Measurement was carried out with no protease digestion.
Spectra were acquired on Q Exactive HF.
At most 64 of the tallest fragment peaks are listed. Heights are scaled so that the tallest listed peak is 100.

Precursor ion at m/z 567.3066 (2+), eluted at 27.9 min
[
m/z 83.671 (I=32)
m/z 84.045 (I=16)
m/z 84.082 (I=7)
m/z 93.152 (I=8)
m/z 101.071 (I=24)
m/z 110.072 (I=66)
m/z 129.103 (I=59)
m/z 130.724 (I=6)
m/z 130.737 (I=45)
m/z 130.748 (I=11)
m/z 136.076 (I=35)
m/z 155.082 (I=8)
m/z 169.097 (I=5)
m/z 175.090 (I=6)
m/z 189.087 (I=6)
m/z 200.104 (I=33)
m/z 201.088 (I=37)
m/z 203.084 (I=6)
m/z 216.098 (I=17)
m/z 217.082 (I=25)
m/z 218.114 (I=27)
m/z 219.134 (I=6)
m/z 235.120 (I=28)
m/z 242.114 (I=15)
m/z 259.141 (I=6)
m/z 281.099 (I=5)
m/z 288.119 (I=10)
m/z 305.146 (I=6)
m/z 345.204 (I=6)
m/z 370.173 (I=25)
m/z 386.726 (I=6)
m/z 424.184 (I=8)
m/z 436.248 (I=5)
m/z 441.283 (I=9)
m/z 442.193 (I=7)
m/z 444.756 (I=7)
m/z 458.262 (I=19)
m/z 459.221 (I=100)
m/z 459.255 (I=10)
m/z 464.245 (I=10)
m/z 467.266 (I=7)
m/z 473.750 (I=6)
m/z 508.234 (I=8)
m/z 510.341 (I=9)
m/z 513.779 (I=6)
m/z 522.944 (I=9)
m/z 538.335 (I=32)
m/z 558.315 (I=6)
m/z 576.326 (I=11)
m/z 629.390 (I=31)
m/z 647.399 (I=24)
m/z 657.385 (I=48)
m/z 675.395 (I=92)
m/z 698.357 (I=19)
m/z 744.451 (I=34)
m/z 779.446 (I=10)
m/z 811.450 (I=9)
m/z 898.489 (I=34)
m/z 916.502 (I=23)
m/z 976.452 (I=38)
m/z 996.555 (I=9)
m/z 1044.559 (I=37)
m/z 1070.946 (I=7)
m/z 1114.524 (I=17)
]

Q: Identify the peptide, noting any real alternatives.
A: HPKVNVPGSQA
Reliability: 99%
Other contenders: n/a

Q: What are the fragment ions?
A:
218.114	y2
305.146	y3
459.221	y5
996.555	y10
235.120	b2
576.326	b5
675.395	b6
386.726	b7^2
916.502	b9
1044.559	b10
200.104	y2-18
201.088	y2-17
288.119	y3-17
442.193	y5-17
345.204	b3-18
558.315	b5-18
657.385	b6-18
898.489	b9-18
513.779	b10-18^2
647.399	a6
155.082	int PG
216.098	int SQ
242.114	int PGS
370.173	int PGSQ
441.283	int KVNV
538.335	int PKVNV
84.045	immonium Q-17
84.082	immonium K-17
101.071	immonium Q
110.072	immonium H

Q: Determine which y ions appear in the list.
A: y2, y3, y5 and y10.

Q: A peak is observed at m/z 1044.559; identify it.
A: The m/z 1044.559 peak is b10, meaning the first 10 residues (HPKVNVPGSQ), charge 1+.

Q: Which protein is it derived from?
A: Nucleobindin-1 (NUCB1, Q02818), residues 216 to 226.